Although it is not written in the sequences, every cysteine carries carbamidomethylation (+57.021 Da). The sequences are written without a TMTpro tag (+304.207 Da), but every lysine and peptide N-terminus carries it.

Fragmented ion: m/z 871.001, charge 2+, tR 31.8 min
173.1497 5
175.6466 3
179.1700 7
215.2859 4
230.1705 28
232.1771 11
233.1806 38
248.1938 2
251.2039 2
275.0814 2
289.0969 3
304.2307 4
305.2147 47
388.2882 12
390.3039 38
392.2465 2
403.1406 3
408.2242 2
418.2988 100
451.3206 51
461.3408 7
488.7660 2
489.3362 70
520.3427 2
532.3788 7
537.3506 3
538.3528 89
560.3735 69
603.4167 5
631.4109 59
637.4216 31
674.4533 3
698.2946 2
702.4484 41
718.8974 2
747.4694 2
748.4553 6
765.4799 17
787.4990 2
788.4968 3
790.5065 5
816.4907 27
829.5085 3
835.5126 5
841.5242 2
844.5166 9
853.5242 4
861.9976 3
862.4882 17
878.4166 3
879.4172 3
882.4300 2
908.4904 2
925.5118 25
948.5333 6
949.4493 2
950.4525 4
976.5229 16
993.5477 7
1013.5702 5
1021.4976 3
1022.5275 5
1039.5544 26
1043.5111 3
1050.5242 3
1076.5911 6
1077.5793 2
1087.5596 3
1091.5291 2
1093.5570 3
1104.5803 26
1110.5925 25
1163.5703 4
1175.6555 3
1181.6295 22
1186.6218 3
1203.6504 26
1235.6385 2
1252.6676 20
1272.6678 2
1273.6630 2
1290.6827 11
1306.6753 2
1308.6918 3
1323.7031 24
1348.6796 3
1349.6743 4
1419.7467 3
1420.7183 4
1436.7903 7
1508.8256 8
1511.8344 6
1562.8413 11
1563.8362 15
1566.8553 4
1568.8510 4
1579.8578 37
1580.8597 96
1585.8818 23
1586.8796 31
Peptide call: LAAAANCQVSK 99%
Mods: only the fixed ones
Formula: C62[13C]14H131N17[15N]4O22S
Cleavages seen: 10 of 10
Protein match: Enhancer of polycomb homolog 1 (EPC1, Q9H2F5)
Protein positions: 791-801
Order not shown by the fragments: none
Peak identities: 418.2988 [b1]; 538.3528 [y2]; 489.3362 [b2]; 560.3735 [b3]; 631.4109 [b4]; 451.3206 [y1]; 305.2147 [intact tag]; 702.4484 [b5]; 390.3039 [a1]; 637.4216 [y3]; 816.4907 [b6]; 1104.5803 [b8]; 1203.6504 [b9]; 1039.5544 [y6]; 1110.5925 [y7]; 925.5118 [y5]; 1323.7031 [y10]; 1181.6295 [y8]; 1252.6676 [y9]; 862.4882 [precursor-17^2]; 765.4799 [y4]; 976.5229 [b7]; 1290.6827 [b10]; 461.3408 [a2]; 532.3788 [a3]; 1076.5911 [a8]; 948.5333 [a7]; 748.4553 [y4-17]; 1022.5275 [y6-17]; 603.4167 [a4]; 289.0969 [int CQ]; 1186.6218 [b9-17]; 1175.6555 [a9]; 788.4968 [a6]; 674.4533 [a5]; 403.1406 [int NCQ]; 1087.5596 [b8-17]; 1093.5570 [y7-17]; 861.9976 [precursor-18^2]; 275.0814 [int NC]; 1273.6630 [b10-17]; 520.3427 [y2-18]; 1235.6385 [y9-17]; 1272.6678 [b10-18]; 747.4694 [y4-18]; 1306.6753 [y10-17]; 908.4904 [y5-17]

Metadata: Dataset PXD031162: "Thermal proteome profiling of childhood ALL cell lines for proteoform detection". Sample organism: Homo sapiens. Thermal proteome profiling of 20 childhood B cell precursor acute lymphoblastic leukemia cell lines was used to detect functional proteoform groups from peptide melting curves and to link proteoform thermal stability to drug sensitivity. Each TMTpro 16-plex set combines eight heating temperatures (41–63 °C) of two cell lines and was deeply fractionated by HiRIEF before LC-MS/MS. Sample conditions: material: cells; health: childhood B cell precursor acute lymphoblastic leukemia; extract: soluble protein after heat treatment; fraction: 56. Proteins were digested with trypsin. The peptide ions were fragmented by HCD; the mass spectrometer was Q Exactive HF.